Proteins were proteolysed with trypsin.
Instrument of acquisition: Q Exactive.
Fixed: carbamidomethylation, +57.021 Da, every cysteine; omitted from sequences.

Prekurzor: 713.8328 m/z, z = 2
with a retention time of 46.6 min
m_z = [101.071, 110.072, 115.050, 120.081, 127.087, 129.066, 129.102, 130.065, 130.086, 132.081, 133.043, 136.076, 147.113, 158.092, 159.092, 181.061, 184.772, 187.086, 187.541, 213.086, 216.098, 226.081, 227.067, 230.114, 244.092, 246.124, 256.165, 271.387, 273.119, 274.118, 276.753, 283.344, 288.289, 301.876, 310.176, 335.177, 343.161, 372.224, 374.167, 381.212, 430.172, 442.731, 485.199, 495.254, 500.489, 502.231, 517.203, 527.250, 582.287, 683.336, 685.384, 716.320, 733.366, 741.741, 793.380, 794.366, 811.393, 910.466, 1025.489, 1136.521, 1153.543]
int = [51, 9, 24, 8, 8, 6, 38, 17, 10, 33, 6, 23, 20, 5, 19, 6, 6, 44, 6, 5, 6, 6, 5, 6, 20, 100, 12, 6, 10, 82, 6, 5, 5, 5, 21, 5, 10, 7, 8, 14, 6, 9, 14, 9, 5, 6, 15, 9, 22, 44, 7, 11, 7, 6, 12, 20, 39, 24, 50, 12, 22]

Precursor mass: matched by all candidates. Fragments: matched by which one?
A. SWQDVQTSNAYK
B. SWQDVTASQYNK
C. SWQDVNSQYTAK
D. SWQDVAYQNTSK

Selected: A, SWQDVQTSNAYK.

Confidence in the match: 0.99
Interpreted peaks: 147.113 = y(1); 310.176 = y(2); 381.212 = y(3); 495.254 = y(4); 582.287 = y(5); 683.336 = y(6); 811.393 = y(7); 910.466 = y(8); 1025.489 = y(9); 1153.543 = y(10); 274.118 = b(2); 517.203 = b(4); 129.102 = y(1)-H2O; 130.086 = y(1)-NH3; 793.380 = y(7)-H2O; 794.366 = y(7)-NH3; 1136.521 = y(10)-NH3; 246.124 = a(2); 216.098 = int QD-CO; 230.114 = int QT; 244.092 = int QD; 273.119 = int SNA; 343.161 = int QDV; 374.167 = int TSNA; 430.172 = int WQD; 101.071 = immonium Q; 136.076 = immonium Y; 159.092 = immonium W